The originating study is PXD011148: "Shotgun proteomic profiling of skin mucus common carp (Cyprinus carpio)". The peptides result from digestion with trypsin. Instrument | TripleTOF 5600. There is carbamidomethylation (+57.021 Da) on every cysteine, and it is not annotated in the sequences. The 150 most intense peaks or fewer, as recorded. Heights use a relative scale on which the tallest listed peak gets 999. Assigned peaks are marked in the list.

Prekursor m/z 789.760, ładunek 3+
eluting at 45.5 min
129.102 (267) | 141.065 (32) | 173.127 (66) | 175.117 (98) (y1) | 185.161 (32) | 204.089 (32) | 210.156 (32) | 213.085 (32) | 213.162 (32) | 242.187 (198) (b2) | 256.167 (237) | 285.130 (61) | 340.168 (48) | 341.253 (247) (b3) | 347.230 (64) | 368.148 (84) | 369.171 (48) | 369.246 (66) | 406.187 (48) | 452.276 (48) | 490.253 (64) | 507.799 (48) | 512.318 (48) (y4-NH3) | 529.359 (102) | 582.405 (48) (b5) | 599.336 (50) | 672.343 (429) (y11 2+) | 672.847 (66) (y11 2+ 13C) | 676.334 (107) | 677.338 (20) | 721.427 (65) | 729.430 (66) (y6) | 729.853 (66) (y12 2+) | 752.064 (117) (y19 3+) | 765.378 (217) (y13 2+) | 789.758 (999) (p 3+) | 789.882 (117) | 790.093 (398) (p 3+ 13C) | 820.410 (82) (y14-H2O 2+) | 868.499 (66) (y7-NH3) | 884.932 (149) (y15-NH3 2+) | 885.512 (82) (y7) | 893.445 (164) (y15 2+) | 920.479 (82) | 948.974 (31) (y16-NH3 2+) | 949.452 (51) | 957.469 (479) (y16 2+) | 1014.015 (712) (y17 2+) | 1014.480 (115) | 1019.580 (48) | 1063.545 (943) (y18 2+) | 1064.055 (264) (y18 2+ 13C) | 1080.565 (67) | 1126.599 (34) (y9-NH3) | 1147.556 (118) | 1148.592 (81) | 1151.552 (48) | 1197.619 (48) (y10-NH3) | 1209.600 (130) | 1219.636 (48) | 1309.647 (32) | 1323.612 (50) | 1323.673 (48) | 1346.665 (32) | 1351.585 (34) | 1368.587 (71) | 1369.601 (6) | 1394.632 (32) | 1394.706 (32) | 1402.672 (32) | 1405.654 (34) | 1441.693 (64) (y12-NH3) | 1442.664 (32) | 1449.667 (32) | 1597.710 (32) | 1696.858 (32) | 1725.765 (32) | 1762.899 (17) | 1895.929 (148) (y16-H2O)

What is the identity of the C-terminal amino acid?
Arginine, R.

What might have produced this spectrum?
IKVLQQQADEAEERAEILQR (0.99)